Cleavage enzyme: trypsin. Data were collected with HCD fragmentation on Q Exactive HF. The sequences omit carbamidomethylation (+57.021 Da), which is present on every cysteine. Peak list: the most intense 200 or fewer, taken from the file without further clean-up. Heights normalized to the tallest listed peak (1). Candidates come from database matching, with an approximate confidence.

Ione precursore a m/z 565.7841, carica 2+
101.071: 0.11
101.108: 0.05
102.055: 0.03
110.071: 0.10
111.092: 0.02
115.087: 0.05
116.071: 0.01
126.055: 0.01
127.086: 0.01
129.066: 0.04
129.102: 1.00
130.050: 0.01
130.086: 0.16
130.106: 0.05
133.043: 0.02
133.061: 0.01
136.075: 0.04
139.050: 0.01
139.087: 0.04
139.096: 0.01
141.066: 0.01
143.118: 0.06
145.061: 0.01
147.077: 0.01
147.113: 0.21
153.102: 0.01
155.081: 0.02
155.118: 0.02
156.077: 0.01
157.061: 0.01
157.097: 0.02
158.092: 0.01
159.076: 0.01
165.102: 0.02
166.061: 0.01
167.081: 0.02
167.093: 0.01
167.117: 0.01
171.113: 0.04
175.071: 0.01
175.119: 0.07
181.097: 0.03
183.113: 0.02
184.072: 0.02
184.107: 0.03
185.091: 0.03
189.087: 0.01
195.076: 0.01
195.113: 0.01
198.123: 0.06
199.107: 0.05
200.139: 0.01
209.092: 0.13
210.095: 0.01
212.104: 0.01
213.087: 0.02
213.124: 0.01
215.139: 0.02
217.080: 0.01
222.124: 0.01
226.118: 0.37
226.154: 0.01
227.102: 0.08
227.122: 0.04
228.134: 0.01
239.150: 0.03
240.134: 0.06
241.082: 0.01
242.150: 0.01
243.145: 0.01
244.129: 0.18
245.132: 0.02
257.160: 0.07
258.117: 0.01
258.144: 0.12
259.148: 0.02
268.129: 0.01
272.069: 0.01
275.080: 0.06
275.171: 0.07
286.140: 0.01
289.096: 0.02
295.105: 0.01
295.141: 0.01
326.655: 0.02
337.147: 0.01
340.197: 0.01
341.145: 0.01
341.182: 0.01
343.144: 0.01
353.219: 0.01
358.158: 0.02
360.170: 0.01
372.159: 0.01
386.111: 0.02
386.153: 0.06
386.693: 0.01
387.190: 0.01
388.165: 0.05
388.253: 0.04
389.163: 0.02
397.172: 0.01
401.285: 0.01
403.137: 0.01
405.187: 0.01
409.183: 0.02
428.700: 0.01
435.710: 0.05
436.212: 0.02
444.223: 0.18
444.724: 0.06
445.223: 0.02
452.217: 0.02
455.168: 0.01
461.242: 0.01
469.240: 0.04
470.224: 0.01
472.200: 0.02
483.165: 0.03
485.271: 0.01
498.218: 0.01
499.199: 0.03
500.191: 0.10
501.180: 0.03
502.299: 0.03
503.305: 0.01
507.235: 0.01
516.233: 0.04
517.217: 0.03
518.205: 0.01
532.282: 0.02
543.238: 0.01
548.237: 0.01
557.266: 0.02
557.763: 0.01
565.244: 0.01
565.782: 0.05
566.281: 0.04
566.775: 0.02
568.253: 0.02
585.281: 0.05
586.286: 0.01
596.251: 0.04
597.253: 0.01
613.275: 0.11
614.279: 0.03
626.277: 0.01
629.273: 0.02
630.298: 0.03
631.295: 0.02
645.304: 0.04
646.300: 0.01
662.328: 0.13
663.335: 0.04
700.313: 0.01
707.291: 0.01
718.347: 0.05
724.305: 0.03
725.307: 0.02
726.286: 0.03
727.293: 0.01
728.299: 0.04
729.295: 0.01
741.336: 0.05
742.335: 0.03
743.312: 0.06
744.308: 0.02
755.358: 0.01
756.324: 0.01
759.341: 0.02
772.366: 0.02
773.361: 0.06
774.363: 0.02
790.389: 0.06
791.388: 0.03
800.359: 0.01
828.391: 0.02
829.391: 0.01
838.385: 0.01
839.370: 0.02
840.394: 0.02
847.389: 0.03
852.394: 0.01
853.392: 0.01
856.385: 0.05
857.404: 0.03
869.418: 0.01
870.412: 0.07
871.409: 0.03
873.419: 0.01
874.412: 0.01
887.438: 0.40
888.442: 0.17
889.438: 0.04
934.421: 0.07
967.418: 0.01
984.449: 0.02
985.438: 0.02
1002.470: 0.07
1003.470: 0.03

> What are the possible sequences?
KDPQCNLQK
Confidence: 99%
Close rivals: none

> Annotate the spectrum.
* 101.071 = Imm-Q
* 101.108 = a1
* 129.102 = y1-H2O
* 130.086 = y1-NH3
* 130.106 = y1-H2O isotope
* 133.043 = Imm-C(cam)
* 147.113 = y1
* 185.091 = internal DP-CO
* 200.139 = internal NL-CO
* 213.087 = internal DP
* 226.118 = b2-H2O
* 227.102 = b2-NH3
* 227.122 = b2-H2O isotope
* 228.134 = internal NL
* 242.150 = internal LQ
* 244.129 = b2
* 245.132 = b2 isotope
* 257.160 = y2-H2O
* 258.144 = y2-NH3
* 259.148 = y2-NH3 isotope
* 275.080 = internal CN
* 275.171 = y2
* 289.096 = internal QC
* 341.145 = internal DPQ
* 341.182 = b3
* 372.159 = b6++
* 388.165 = internal CNL
* 388.253 = y3
* 403.137 = internal QCN
* 428.700 = b7++
* 435.710 = y7-NH3++
* 436.212 = y7-NH3++ isotope
* 444.223 = y7++
* 444.724 = y7++ isotope
* 445.223 = y7++ 2nd isotope
* 452.217 = b4-NH3
* 469.240 = b4
* 485.271 = y4-NH3
* 500.191 = internal PQCN
* 502.299 = y4
* 503.305 = y4 isotope
* 557.266 = p-NH3++
* 557.763 = p-NH3++ isotope
* 565.782 = p++
* 566.281 = p++ isotope
* 613.275 = internal PQCNL
* 614.279 = internal PQCNL isotope
* 629.273 = b5
* 645.304 = y5-NH3
* 662.328 = y5
* 663.335 = y5 isotope
* 726.286 = b6-NH3
* 727.293 = b6-NH3 isotope
* 741.336 = internal PQCNLQ
* 742.335 = internal PQCNLQ isotope
* 743.312 = b6
* 773.361 = y6-NH3
* 774.363 = y6-NH3 isotope
* 790.389 = y6
* 791.388 = y6 isotope
* 838.385 = b7-H2O
* 839.370 = b7-NH3
* 870.412 = y7-NH3
* 871.409 = y7-NH3 isotope
* 887.438 = y7
* 888.442 = y7 isotope
* 889.438 = y7 2nd isotope
* 984.449 = b8
* 985.438 = y8-NH3
* 1002.470 = y8
* 1003.470 = y8 isotope

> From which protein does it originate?
NACHT, LRR and PYD domains-containing protein 3 (Nlrp3, Q8R4B8), residues 877 to 885.

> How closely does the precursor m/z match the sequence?
The m/z should be 565.7848 in theory, so the error is -1.2 ppm.

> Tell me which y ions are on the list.
y1, y2, y3, y4, y5, y6, y7 and y8.